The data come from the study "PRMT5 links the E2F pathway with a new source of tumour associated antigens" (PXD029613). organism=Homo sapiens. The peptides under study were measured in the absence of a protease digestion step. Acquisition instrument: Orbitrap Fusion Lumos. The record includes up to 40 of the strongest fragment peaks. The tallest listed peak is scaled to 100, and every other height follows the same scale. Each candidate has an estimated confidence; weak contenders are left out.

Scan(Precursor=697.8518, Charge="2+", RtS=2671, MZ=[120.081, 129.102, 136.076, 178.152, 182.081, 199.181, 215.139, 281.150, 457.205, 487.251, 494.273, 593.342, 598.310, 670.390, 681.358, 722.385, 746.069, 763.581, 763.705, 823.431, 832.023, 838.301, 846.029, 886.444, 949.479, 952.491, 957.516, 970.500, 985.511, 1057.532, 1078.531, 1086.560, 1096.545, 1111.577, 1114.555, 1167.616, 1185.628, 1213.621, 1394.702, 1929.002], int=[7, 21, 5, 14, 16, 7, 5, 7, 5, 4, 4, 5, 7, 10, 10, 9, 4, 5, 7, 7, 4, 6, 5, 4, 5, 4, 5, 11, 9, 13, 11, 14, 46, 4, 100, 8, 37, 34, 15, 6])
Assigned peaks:
mz,ion
182.081,y1 +Y
281.150,y2 +V
494.273,b4
593.342,b5 +V
722.385,b6 +E
823.431,b7 +T
970.500,b8 +F
1057.532,b9 +S
1114.555,b10 +G
1213.621,b11 +V
952.491,b8-18
1096.545,b10-18
598.310,b11-18(2+)
1086.560,a10
1185.628,a11
1394.702,p
120.081,immonium F
136.076,immonium Y
Proposed sequence: VEHKVETFSGVY (very strong)
Mods: none
Chemical formula: C64H95N15O20
Theoretical neutral mass: 1393.6878 Da
Share of listed intensity explained: 68%
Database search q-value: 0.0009
From protein: Small ribosomal subunit protein eS7 (RPS7, P62081)
Protein positions: 166-177
Taxon: Homo sapiens
Neutral mass: 1393.689 Da
Order taken from the database: V1-K4